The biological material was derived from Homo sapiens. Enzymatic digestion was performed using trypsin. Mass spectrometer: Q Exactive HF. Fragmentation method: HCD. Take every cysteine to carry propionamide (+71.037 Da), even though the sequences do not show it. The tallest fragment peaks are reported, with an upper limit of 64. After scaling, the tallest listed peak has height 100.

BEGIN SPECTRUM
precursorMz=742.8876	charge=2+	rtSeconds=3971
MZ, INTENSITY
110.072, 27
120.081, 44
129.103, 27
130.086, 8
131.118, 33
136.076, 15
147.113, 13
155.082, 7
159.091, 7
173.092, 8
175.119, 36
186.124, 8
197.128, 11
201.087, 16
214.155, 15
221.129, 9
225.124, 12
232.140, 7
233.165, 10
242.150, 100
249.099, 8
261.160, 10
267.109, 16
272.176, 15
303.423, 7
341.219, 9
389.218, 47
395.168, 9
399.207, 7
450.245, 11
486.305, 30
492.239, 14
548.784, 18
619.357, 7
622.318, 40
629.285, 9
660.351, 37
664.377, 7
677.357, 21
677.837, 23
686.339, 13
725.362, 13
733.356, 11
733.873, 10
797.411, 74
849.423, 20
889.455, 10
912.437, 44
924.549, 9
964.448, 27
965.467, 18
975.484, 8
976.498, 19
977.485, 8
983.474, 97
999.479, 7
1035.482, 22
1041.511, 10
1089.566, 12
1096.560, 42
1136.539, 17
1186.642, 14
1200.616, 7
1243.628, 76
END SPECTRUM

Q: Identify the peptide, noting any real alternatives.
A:
* LQFIADHCPTLR (0.99)

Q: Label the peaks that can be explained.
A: imm. H at 110.072, imm. F at 120.081, y1 at 175.119, a2 at 214.155, b2-NH3 at 225.124, int FI-CO at 233.165, b2 at 242.150, int FI at 261.160, b3 at 389.218, y6++ at 399.207, y4 at 486.305, y8++ at 492.239, y9++ at 548.784, y10++ at 622.318, y5 at 660.351, y11-NH3++ at 677.837, y6 at 797.411, y7 at 912.437, y8-H2O at 965.467, y8 at 983.474, b8 at 999.479, y9 at 1096.560, y10 at 1243.628

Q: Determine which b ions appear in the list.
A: b2, b3 and b8.